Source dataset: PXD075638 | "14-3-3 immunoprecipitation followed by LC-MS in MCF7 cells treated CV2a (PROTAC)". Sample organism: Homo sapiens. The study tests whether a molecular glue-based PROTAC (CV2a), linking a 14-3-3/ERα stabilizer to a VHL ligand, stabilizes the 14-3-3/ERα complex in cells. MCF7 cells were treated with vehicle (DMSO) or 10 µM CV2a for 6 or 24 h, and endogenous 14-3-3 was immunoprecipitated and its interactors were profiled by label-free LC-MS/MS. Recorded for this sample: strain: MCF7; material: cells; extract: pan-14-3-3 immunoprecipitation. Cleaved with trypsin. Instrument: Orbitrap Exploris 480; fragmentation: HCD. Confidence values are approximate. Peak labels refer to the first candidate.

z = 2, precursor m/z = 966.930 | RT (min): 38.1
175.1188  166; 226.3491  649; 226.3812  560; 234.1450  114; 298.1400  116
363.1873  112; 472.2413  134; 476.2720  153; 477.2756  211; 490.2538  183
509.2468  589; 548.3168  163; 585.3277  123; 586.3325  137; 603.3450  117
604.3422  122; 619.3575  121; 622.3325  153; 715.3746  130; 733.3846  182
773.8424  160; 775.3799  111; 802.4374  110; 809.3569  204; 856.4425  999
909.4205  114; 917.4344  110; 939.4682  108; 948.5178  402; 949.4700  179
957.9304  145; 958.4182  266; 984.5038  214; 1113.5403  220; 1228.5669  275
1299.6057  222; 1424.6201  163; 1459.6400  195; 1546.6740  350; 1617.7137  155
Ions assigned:
175.1188 → y(1)
298.1400 → b(3)-18
509.2468 → y(4)
622.3325 → y(5)
773.8424 → y(13)(2+)
809.3569 → y(14)(2+)
856.4425 → y(7)
909.4205 → y(16)(2+)
957.9304 → precursor-18(2+)
958.4182 → precursor-17(2+)
984.5038 → y(8)
1113.5403 → y(9)
1228.5669 → y(10)
1299.6057 → y(11)
1424.6201 → b(13)
1459.6400 → y(12)
1546.6740 → y(13)
1617.7137 → y(14)
Best hit: N[+0.9840]SIASC[+57.0215]ADEQPHIGNYR (98%)
PTMs: deamidation on N1 and carbamidomethylation on C6
Chemical formula: C79H121N25O30S
Calculated monoisotopic mass: 1931.8432 Da
Bonds covered: 12 of 16
From protein: MAP/microtubule affinity-regulating kinase 3 (MARK3, P27448)
Position in protein: 41-57
Taxon: Homo sapiens
Measured neutral mass: 1931.845 Da
Order taken from the database: S2-I3, P11-H12, G14-Y16